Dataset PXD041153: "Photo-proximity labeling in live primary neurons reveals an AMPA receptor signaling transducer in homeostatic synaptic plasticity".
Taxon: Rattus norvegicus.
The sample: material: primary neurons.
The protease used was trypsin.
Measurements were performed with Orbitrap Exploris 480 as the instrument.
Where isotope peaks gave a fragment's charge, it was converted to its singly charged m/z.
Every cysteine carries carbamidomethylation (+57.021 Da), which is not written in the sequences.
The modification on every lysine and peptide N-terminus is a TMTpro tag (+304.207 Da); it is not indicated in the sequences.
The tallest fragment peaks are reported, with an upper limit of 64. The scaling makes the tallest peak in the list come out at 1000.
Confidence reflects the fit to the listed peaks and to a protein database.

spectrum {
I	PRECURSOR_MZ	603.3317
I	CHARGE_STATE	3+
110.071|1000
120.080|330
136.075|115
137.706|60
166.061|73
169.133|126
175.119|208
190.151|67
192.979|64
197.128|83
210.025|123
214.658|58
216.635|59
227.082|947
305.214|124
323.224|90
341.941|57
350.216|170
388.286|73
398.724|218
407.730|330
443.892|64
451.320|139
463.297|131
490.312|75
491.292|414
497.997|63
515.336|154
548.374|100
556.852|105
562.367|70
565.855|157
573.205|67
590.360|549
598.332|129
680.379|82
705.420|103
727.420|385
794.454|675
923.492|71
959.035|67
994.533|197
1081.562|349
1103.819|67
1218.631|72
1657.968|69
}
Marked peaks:
m/z 110.071: imm(H)
m/z 120.080: imm(F)
m/z 136.075: imm(Y)
m/z 169.133: internal PV-28
m/z 175.119: y1
m/z 197.128: internal PV
m/z 305.214: cleaved tag
m/z 398.724: b4-18^2
m/z 407.730: b4^2
m/z 463.297: a1
m/z 491.292: b1
m/z 562.367: a2
m/z 590.360: b2
m/z 598.332: y4
m/z 680.379: y5-17
m/z 727.420: b3
m/z 794.454: y6
m/z 923.492: y7
m/z 994.533: y8
m/z 1081.562: y9
m/z 1218.631: y10
Leading candidate: WVHSAEPVYFLR, probability 99%
Mods: only the fixed ones
Calculated mass: 1806.9742 Da
Share of listed intensity explained: 65%
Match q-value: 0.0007
Protein match: Immunoglobulin superfamily member 21 (Igsf21, M0RAS4)
Location: 277-288
Taxon: Rattus norvegicus
Observed mass: 1806.973 Da
Stretches of unproven order: P7-V8, Y9-L11